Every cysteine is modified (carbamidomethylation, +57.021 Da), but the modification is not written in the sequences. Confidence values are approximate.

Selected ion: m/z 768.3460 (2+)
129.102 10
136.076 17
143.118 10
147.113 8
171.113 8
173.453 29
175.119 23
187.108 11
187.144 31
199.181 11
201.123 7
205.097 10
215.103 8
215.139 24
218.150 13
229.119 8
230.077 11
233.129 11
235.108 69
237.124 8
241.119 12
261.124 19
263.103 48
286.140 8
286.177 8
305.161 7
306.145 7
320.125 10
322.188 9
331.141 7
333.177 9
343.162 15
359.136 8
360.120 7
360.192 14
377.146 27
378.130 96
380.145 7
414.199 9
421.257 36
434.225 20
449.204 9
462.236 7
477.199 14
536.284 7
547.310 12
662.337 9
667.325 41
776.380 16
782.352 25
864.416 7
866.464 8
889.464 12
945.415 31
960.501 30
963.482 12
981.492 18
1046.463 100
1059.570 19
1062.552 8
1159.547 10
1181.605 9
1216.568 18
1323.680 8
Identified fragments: y1 +R 175.119, y2 +F 322.188, y3 +V 421.257, y4 +D 536.284, y5 +M 667.325, y6 +D 782.352, y7 +Y 945.415, y8 +T 1046.463, y9 +I 1159.547, y10 +G 1216.568, b3 +GDF 320.125, b4 +G 377.146, y2-NH3 305.161, b4-H2O 359.136, int. TYD 380.145, imm(Y) 136.076
Proposed sequence: GDFGITYDMDVFR, 99%
Molecular formula: C69H98N16O22S
Share of listed intensity explained: 33%
Cleavages seen: 10 of 12
Observed mass: 1534.677 Da
Residues the ladder does not order: G1-F3
Probable second peptide in the scan: DFDVVAINDLTDAK/2 at m/z 768.39, with y1 147.113, y2 218.150, b2 263.103, y3 333.177, b3 378.130, y4 434.225, b4 477.199, y5 547.310, y6 662.337, y7 776.380, y8 889.464, y9 960.501, y10 1059.570

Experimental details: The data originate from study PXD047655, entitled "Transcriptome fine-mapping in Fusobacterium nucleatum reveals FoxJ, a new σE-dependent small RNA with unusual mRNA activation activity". In terms of species, the sample is from Fusobacterium nucleatum subsp. nucleatum ATCC 23726. Experimental condition: strain: ATCC 23726; material: cells; genome: NZ_CP028109.1. The peptides result from digestion with trypsin. Fragmentation: HCD; instrument: Orbitrap Fusion.